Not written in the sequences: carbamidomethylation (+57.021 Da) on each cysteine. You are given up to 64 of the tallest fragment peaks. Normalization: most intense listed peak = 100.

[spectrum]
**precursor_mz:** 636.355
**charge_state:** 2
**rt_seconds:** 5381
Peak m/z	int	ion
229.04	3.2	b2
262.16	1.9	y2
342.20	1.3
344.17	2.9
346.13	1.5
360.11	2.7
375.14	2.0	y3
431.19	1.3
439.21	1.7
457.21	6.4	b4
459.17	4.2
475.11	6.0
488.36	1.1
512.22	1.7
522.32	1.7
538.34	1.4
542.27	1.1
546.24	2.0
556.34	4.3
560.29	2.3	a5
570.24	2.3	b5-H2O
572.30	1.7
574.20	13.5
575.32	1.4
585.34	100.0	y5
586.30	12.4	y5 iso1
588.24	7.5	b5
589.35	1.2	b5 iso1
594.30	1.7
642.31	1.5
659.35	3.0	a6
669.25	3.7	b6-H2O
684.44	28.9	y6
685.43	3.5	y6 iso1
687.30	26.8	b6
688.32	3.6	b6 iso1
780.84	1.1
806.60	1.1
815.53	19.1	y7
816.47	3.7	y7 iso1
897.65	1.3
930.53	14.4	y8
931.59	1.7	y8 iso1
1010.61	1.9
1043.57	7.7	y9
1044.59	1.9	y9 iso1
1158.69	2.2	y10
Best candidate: IDLDMVPIISR 99%
Mods: none
Calculated monoisotopic mass: 1270.6955 Da
Cleavages seen: 8 of 10
Source protein: DNA topoisomerase (ATP-hydrolyzing) (gyrA, Q600B1)
Measured neutral mass: 1270.695 Da

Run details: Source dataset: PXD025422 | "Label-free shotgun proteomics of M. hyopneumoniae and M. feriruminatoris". Organisms in this study: Mesomycoplasma hyopneumoniae 232 and Mycoplasma feriruminatoris. Conditions of this sample: strain: 232; material: cells; medium: Hayflick medium without glucose with 0.5% sodium pyruvate; time: 48 h growth. Proteolysis: trypsin. Acquisition: CID on LTQ Orbitrap Velos. Fragment m/z values are accurate only to about 0.5.